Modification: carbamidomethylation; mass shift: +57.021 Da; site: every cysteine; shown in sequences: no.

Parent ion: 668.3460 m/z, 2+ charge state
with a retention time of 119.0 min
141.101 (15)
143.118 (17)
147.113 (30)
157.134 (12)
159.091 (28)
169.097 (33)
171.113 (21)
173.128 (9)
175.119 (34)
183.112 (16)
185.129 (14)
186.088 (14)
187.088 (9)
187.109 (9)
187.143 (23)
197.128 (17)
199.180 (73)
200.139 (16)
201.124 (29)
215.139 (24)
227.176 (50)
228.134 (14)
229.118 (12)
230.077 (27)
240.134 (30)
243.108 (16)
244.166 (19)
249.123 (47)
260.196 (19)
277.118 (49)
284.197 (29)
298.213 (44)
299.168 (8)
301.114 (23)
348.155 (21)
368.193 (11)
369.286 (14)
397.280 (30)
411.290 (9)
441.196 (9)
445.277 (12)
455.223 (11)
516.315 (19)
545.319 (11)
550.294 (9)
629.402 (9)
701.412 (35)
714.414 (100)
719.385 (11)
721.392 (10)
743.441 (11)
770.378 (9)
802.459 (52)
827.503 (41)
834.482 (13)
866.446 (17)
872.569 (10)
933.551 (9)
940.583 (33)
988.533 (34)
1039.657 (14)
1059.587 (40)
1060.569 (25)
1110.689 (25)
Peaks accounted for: imm W at 159.091, y1 at 175.119, a2 at 249.123, b2 at 277.118, b3 at 348.155, y4 at 545.319, y6 at 701.412, y7 at 802.459, y8 at 988.533, y9 at 1059.587
Candidates: {"FEAWTGVIWAR": "firm"}
Elemental formula: C65H90N16O15 | Calculated monoisotopic mass: 1334.6772 Da | Mass error: +0.2 ppm | Share of listed intensity explained: 24% | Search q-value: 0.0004 | Species: Cupriavidus metallidurans | Measured neutral mass: 1334.677 Da | Order not shown by the fragments: F1-E2, G6-V7, I8-A10
Further peaks fit a co-eluting peptide: LIAVLLPAAQSLK [z=2] - y1 at 147.113, b2 at 227.176, y2 at 260.196, b3 at 298.213, b4 at 397.280, y7 at 714.414, y8 at 827.503, y9 at 940.583, y10 at 1039.657, y11 at 1110.689

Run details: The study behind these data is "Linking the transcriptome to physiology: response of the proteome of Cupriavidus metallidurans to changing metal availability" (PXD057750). The analysed material came from Cupriavidus metallidurans CH34. The sample: medium: Tris-buffered mineral salt medium with sodium gluconate. The protease here was trypsin. Instrument: Orbitrap Exploris 480 (fragmentation by HCD).